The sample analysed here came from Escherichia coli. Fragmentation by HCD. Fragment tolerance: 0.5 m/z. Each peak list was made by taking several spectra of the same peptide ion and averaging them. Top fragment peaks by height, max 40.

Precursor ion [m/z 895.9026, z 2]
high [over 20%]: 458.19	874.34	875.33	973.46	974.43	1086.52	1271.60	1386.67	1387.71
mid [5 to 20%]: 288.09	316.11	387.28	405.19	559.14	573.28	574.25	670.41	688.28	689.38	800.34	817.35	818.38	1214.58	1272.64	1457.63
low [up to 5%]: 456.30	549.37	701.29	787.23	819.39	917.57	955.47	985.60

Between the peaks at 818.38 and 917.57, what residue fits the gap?
With a residue mass of 99.07, valine (V) matches the gap of 99.19.

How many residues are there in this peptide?
It has 16 residues.

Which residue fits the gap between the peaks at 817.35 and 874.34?
The peaks are 56.99 apart, matching glycine (G) with residue mass 57.02.

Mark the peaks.
316.11 (b3-H2O); 387.28 (b4-H2O); 405.19 (b4); 458.19 (y3); 549.37 (a6); 559.14 (b6-H2O); 573.28 (y4); 574.25 (y4 13C); 670.41 (y5-H2O); 688.28 (y5 or b7-NH3); 800.34 (b8-H2O or y6-NH3); 817.35 (y6); 818.38 (b8); 819.39 (b8 13C); 874.34 (y7); 875.33 (y7 13C); 917.57 (b9); 955.47 (y8-H2O); 973.46 (y8); 1086.52 (y9); 1214.58 (y10); 1271.60 (y11); 1272.64 (y11 13C); 1386.67 (y12); 1457.63 (y13)

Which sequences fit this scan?
- EGFADGQLVGEDDPWR [0.99]

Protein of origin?
Sensor protein QseC (qseC, P40719), residues 115 to 130.

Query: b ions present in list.
b4, b8 and b9.

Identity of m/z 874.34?
The ion y7 accounts for m/z 874.34: the last 7 residues (GEDDPWR), charge 1+.